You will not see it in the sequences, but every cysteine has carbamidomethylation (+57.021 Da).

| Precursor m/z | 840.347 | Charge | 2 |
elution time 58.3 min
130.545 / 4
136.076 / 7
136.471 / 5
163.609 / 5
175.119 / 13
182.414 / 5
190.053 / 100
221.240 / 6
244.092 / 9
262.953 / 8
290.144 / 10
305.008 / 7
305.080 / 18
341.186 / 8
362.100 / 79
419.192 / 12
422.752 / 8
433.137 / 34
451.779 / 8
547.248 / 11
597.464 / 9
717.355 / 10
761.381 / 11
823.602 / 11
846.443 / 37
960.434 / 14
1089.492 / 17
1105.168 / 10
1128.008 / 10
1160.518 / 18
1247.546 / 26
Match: (+42.01)-M(+15.99)DGASAEQDGLQEDR, confident, 99%
Source protein: Golgin subfamily A member 3 (GOLGA3, Q08378); Location: 1-15; Organism: Homo sapiens; Measured neutral mass: 1678.679 Da
Peak labels:
130.545 / 4 "unassigned"
136.076 / 7 "unassigned"
136.471 / 5 "unassigned"
163.609 / 5 "unassigned"
175.119 / 13 "y1"
182.414 / 5 "unassigned"
190.053 / 100 "b1"
221.240 / 6 "unassigned"
244.092 / 9 "int QD"
262.953 / 8 "unassigned"
290.144 / 10 "y2"
305.008 / 7 "unassigned"
305.080 / 18 "b2"
341.186 / 8 "unassigned"
362.100 / 79 "b3"
419.192 / 12 "y3"
422.752 / 8 "unassigned"
433.137 / 34 "b4"
451.779 / 8 "unassigned"
547.248 / 11 "y4"
597.464 / 9 "unassigned"
717.355 / 10 "y6"
761.381 / 11 "unassigned"
823.602 / 11 "unassigned"
846.443 / 37 "unassigned"
960.434 / 14 "y8"
1089.492 / 17 "y9"
1105.168 / 10 "unassigned"
1128.008 / 10 "unassigned"
1160.518 / 18 "y10"
1247.546 / 26 "y11"

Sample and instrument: The sample is from Homo sapiens. Sample details: method: SILAC-SPROX, Q Exactive; silac mixed cell lines: MCF-7 and MDA-MB-231. Proteins were proteolysed with trypsin. The spectra were recorded with HCD fragmentation.